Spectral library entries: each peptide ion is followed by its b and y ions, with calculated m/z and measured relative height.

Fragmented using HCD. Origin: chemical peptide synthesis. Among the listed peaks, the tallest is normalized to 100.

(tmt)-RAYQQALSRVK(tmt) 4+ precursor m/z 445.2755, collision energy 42
193.6393 26 b1++
211.1533 4 y3+++
229.1579 7 b2++
310.6895 11 b3++
316.2263 3 y3++
359.7423 19 y4++
374.7188 32 b4++
376.2757 94 y1
386.2713 6 b1
416.2843 22 y5++
435.2526 13 b9+++
438.7481 100 b5++
451.8029 41 y6++
457.3084 3 b2
468.2754 1 b10+++
474.2667 85 b6++
475.3441 51 y2
515.8322 26 y7++
530.8087 19 b7++
574.3247 12 b8++
579.8615 9 y8++
620.3718 18 b3
661.3931 6 y9++
696.9117 7 y10++
701.9095 2 b10++
718.4773 1 y4
748.4304 9 b4
947.5260 6 b6

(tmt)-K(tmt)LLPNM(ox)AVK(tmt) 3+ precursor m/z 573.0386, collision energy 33
294.2177 3 b1++
347.2120 1 y4++
350.7597 21 b2++
376.2757 15 y1
407.3018 100 b3++
452.7598 17 y6++
455.8281 2 b4++
475.3441 11 y2
509.3018 1 y7++
512.8496 15 b5++
546.3813 24 y3
586.3673 9 b6++
621.8859 6 b7++
671.4200 3 b8++
693.4167 2 y4
700.5121 4 b2
807.4596 2 y5
813.5963 10 b3
904.5123 10 y6

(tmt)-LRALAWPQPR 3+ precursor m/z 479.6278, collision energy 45
175.1190 43 y1
249.1452 5 y4++
250.1813 42 b2++
272.1717 57 y2
285.6999 13 b3++
342.2419 15 b4++
343.2543 70 b1
377.7605 41 b5++
400.2303 14 y3
470.8001 34 b6++
497.2831 100 y4
499.3554 9 b2
519.3265 3 b7++
547.8145 1 y9++
570.3925 11 b3
583.3558 2 b8++
631.8822 1 b9++
683.3624 17 y5
683.4766 12 b4
754.3995 12 y6
754.5137 27 b5
867.4835 9 y7
938.5207 11 y8
940.5930 7 b6

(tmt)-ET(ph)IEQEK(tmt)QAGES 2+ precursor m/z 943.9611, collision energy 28
359.2128 35 b1
540.2268 51 b2
653.3109 15 b3
698.8599 47 b7++
762.8892 69 b8++
782.3535 39 b4
798.4078 73 b9++
826.9185 25 b10++
848.4675 31 y6
891.4398 100 b11++
910.4120 21 b5
977.5101 21 y7
1039.4546 21 b6
1105.5687 40 y8
1234.6113 48 y9
1347.6953 84 y10

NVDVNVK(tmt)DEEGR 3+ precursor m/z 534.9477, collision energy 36
175.1190 9 y1
214.1186 12 b2
232.1404 15 y2
329.1456 10 b3
361.1830 7 y3
481.7589 17 y6++
490.2256 13 y4
531.2931 6 y7++
588.3145 28 y8++
605.2526 7 y5
637.8488 42 y9++
695.3622 100 y10++
744.8964 4 y11++

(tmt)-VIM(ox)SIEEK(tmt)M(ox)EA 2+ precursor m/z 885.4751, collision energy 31
329.2386 100 b1
366.1329 5 y3
442.3227 60 b2
589.3581 22 b3
676.3901 14 b4
702.9123 43 b8++
723.3909 21 y4
776.4300 19 b9++
789.4742 16 b5
840.9513 45 b10++
852.4334 27 y5
918.5168 26 b6
981.4760 23 y6
1047.5593 20 b7
1094.5601 13 y7
1181.5922 31 y8
1328.6276 16 y9
1441.7115 24 y10

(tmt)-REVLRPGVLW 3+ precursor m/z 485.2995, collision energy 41
193.6393 34 b1++
205.0972 88 y1
258.1606 20 b2++
307.6948 12 b3++
318.1812 16 y2
364.2368 6 b4++
386.2713 16 b1
442.2874 34 b5++
470.2924 10 y8++
490.8138 12 b6++
515.3139 6 b2
519.3245 100 b7++
568.8587 42 b8++
727.4664 24 b4
840.5090 8 y7
939.5775 20 y8
1068.6200 8 y9

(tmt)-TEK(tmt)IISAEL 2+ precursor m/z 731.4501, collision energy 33
261.1445 1 y2
331.2179 5 b1
419.2137 1 y4
460.2605 6 b2
465.8049 25 b4++
522.3469 57 b5++
532.2977 1 y5
565.8629 40 b6++
601.3815 40 b7++
665.9028 100 b8++
817.5184 2 b3
930.6024 3 b4
1002.6396 2 y7
1043.6865 4 b5
1130.7185 1 b6
1131.6823 3 y8

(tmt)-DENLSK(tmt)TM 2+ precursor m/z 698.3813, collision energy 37
345.1971 83 b1
474.2397 55 b2
573.3320 37 b6++
588.2827 100 b3
608.3639 36 y3
623.8558 23 b7++
695.3959 70 y4
701.3668 76 b4
788.3987 55 b5
808.4800 35 y5
922.5229 38 y6
1051.5656 55 y7

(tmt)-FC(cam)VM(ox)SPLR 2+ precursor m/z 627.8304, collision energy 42
175.1190 100 y1
288.2030 3 y2
377.2386 46 b1
385.2558 46 y3
472.2878 21 y4
537.2693 52 b2
636.3377 38 b3
718.3916 1 y6
783.3731 4 b4
870.4051 5 b5

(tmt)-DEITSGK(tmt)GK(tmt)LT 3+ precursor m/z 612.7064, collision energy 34
120.0655 4 y1
345.1971 100 b1
474.2397 100 b2
502.8470 13 y5++
531.3578 24 y6++
574.8738 34 y7++
587.3238 54 b3
590.4075 8 y3
595.3451 26 b7++
623.8558 12 b8++
625.3976 63 y8++
647.4290 35 y4
681.9397 65 y9++
688.3715 25 b4
746.4610 73 y10++
775.4035 13 b5
1249.7880 6 y8

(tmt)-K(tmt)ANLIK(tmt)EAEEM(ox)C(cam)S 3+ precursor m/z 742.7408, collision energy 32
106.0499 5 y1
266.0805 82 y2
294.2177 18 b1++
329.7362 11 b2++
386.7577 50 b3++
413.1159 20 y3
443.2997 57 b4++
499.8418 45 b5++
542.1585 4 y4
587.4281 14 b1
678.4707 50 b6++
772.5081 11 b3
778.5106 34 b8++
843.0319 77 b9++
885.5922 12 b4
907.5532 100 b10++
981.0709 21 b11++
998.6763 11 b5
1228.5387 7 y8